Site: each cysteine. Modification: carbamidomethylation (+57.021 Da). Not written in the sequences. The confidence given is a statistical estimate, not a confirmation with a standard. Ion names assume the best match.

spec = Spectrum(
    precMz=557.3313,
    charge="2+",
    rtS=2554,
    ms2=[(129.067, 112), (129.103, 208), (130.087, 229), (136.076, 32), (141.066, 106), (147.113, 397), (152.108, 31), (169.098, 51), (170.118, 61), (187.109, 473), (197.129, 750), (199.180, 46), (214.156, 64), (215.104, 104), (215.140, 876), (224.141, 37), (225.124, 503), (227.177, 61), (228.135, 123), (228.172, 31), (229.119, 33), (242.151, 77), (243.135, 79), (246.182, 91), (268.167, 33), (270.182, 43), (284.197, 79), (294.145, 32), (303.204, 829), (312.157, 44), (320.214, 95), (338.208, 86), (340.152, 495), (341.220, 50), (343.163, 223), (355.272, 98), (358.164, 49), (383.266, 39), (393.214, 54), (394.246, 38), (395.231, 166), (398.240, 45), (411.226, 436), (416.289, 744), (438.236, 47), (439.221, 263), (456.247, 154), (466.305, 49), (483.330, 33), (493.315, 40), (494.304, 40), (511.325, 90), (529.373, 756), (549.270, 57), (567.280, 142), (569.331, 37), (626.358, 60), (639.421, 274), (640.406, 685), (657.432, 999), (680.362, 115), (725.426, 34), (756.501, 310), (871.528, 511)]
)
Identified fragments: y1-H2O = 129.103, y1-NH3 = 130.087, y1 = 147.113, internal DV-CO = 187.109, internal II-CO = 199.180, internal QI-CO = 214.156, internal DV = 215.104, a2 = 215.140, b2-H2O = 225.124, internal II = 227.177, internal VQ = 228.135, y2-H2O = 228.172, internal LD = 229.119, internal QI = 242.151, b2 = 243.135, y2 = 246.182, internal IGV = 270.182, internal IIG = 284.197, y3 = 303.204, b3-H2O = 340.152, internal VQI = 341.220, internal DVQ = 343.163, b3 = 358.164, internal IIGV = 383.266, y4 = 416.289, b4-H2O = 439.221, internal LDVQ = 456.247, y5 = 529.373, b5-H2O = 567.280, y6-NH3 = 640.406, y6 = 657.432, b6-H2O = 680.362, y7 = 756.501, y8 = 871.528
ID: ELDVQIIGVK (firm, 99%)
Formula: C50H88N12O16; Theoretical neutral mass: 1112.6441 Da; Backbone bonds with an ion: 8 of 9; Organism: Homo sapiens; Order not shown by the fragments: E1-L2

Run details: Species sampled: Homo sapiens. The sample was digested using trypsin. Peptides were fragmented with HCD.